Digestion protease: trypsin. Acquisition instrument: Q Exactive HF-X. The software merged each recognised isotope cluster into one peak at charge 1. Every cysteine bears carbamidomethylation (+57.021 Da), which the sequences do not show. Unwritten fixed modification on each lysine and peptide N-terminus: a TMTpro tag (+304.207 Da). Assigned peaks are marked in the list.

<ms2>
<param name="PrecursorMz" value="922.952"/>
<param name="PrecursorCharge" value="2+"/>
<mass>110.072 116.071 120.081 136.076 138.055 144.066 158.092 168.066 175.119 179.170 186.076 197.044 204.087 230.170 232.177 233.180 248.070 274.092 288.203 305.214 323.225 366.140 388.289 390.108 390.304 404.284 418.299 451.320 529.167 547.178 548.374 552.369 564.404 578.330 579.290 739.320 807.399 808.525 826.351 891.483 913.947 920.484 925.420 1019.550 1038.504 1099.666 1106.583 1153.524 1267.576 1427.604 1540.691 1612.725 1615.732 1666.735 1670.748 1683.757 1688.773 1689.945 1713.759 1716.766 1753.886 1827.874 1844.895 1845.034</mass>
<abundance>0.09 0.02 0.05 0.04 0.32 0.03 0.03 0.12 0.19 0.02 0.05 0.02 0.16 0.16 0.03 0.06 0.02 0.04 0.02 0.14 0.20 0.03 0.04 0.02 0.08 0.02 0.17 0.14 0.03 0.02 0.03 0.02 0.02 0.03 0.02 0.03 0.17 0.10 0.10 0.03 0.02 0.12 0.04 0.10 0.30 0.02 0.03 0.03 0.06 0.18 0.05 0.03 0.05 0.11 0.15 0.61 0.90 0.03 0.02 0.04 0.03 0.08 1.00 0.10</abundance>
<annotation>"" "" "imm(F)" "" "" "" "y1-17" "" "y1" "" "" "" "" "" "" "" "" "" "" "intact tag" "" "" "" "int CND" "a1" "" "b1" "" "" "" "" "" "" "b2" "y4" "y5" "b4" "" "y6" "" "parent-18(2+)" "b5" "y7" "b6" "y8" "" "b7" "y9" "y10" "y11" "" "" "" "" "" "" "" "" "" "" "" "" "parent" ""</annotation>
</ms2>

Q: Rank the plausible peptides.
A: LCNDLVSCFQER - confident, 99%

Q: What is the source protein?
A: Protein kinase C and casein kinase substrate in neurons protein 3 isoform X1 (PACSIN3, A0A9F5MX00), residues 35 to 46.

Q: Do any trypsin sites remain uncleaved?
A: There are none.